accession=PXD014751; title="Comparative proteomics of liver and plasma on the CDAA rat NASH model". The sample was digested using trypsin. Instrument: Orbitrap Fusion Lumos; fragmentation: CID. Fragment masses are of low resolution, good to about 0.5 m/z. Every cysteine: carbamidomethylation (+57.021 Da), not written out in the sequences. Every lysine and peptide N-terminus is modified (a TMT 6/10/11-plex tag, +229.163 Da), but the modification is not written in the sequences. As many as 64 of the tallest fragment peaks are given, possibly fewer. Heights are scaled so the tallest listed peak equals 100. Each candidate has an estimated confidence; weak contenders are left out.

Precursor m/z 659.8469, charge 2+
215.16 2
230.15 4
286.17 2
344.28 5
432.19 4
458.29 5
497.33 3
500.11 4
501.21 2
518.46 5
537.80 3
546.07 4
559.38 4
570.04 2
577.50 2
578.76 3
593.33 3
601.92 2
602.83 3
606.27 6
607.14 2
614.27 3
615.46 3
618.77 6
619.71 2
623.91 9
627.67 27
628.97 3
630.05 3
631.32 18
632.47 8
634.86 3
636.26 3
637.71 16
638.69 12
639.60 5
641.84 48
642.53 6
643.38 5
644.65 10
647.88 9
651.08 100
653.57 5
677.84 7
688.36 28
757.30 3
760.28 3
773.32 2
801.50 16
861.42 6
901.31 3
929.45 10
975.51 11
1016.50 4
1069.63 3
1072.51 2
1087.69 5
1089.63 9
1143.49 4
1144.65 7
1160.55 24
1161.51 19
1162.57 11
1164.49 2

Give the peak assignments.
215.16 (y2-NH3), 286.17 (y3-NH3), 344.28 (b1), 458.29 (b2), 559.38 (b3), 614.27 (y6-NH3), 631.32 (y6), 632.47 (y6 iso1), 651.08 (precursor-H2O(2+)), 688.36 (b4), 801.50 (b5), 861.42 (y8), 929.45 (b6), 975.51 (y9), 1016.50 (b7), 1069.63 (b8-H2O), 1087.69 (b8), 1144.65 (b9)

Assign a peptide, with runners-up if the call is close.
NNTEIQSAGR
Probability: 0.99
Could also be: nothing close